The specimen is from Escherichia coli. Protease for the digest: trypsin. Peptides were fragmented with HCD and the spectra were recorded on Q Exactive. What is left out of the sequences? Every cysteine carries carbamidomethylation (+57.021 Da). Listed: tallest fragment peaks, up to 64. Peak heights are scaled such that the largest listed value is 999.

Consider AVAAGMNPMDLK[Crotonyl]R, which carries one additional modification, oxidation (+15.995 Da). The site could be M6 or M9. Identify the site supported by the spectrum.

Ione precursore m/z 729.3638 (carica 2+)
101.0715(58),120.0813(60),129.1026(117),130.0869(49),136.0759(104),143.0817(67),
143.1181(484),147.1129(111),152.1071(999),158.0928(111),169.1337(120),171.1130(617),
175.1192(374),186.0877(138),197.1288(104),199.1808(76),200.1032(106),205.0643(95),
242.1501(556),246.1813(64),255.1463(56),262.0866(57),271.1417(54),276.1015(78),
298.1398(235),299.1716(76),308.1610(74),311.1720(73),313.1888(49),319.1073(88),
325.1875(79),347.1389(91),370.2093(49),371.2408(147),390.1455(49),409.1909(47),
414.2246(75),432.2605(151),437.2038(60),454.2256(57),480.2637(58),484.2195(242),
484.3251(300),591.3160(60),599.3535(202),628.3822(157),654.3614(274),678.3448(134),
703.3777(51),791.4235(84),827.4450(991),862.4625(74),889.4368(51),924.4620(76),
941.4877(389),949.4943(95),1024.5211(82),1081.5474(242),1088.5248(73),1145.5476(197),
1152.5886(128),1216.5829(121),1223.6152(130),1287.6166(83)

AVAAGM[Oxidation]NPMDLK[Crotonyl]R, modified at M6. Fits M6, not M9: y6 2+ at 414.2246, y6 at 827.4450 and y7 at 941.4877.

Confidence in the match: very strong
Matched peaks:
ion	m/z
y1	175.1192
y2	371.2408
y3	484.3251
y4	599.3535
y6	827.4450
y6 2+	414.2246
y7	941.4877
y8	1088.5248
y9	1145.5476
y10	1216.5829
y11	1287.6166
b2	171.1130
b3	242.1501
b4	313.1888
b5	370.2093
y1-NH3	158.0928
y7-NH3	924.4620
y8-CH4SO	1024.5211
y9-CH4SO	1081.5474
y10-CH4SO	1152.5886
y11-CH4SO	1223.6152
a2	143.1181
int(AA)	143.0817
int(AAG)	200.1032
int(GM[Oxidation])	205.0643
int(M[Oxidation]N)	262.0866
int(AGM[Oxidation])	276.1015
int(VAAG)	299.1716
int(GM[Oxidation]N)	319.1073
int(AAGM[Oxidation])	347.1389
int(AGM[Oxidation]N)	390.1455